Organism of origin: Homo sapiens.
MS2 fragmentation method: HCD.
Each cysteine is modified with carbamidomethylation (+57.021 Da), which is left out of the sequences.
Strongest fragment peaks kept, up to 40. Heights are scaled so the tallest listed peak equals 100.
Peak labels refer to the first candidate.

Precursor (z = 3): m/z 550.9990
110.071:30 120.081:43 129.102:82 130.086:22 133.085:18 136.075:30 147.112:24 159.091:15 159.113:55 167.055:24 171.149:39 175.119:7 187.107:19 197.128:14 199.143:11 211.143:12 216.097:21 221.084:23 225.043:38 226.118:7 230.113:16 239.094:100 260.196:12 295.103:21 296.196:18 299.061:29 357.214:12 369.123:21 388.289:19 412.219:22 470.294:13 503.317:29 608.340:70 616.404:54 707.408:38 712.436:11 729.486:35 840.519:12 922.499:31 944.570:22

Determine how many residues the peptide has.
15 residues in total.

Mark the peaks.
y(1)-18 = 129.102, y(1)-17 = 130.086, b(3)-18^2 = 133.085, y(1) = 147.112, y(2) = 260.196, internal-PVV = 296.196, internal-IDK = 357.214, y(3) = 388.289, b(4) = 412.219, internal-IIDK = 470.294, y(4) = 503.317, b(6) = 608.340, y(5) = 616.404, b(7) = 707.408, y(6) = 729.486, y(7)-17 = 840.519, b(9) = 922.499, y(8) = 944.570

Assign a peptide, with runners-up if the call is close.
KGPEPVVSQIIDKLK
Reliability: 99%

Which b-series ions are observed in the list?
b4, b6, b7 and b9.

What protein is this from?
Glypican-3 (GPC3, P51654), residues 453 to 467.

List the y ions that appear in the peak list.
y1, y2, y3, y4, y5, y6 and y8.

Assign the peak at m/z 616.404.
The ion y(5) accounts for m/z 616.404: the last 5 residues (IDKLK), charge 1+.